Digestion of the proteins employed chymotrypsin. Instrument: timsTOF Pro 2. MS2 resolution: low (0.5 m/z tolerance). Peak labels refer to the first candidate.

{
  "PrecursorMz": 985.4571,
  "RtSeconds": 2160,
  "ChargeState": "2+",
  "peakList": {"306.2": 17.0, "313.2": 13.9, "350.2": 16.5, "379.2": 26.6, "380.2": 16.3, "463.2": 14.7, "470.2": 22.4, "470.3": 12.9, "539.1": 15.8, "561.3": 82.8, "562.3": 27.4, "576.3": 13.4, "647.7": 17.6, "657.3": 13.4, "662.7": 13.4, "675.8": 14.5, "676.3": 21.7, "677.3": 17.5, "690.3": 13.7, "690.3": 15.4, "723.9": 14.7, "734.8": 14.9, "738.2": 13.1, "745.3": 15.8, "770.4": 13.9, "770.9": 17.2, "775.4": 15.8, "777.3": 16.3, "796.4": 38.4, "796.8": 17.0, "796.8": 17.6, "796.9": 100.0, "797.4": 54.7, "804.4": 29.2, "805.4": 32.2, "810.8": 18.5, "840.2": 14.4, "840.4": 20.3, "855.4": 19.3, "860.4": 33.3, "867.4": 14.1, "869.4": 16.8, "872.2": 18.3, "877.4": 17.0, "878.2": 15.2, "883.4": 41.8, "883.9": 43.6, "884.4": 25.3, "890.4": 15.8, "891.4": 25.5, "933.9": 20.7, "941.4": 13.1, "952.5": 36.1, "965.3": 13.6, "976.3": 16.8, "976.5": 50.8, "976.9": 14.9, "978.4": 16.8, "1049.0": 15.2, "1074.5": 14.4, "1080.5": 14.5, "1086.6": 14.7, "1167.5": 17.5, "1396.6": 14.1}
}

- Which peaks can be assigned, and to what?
  306.2 [y2 +TW], 561.3 [y5 +PTG], 676.3 [y6 +D], 804.4 [y7 +K], 1080.5 [y9 +EF], 796.4 [y14²⁺], 379.2 [b4], 690.3 [b7 +PVD], 777.3 [b8 +S], 890.4 [b9 +L], 883.4 [b17²⁺], 976.5 [p-H2O²⁺], 562.3 [y5+i]

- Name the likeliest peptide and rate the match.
  GAYSPVDSLEFKDPTGTW
Confidence: 99%
Other candidates: -

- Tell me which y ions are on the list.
  y2, y5, y6, y7, y9 and y14.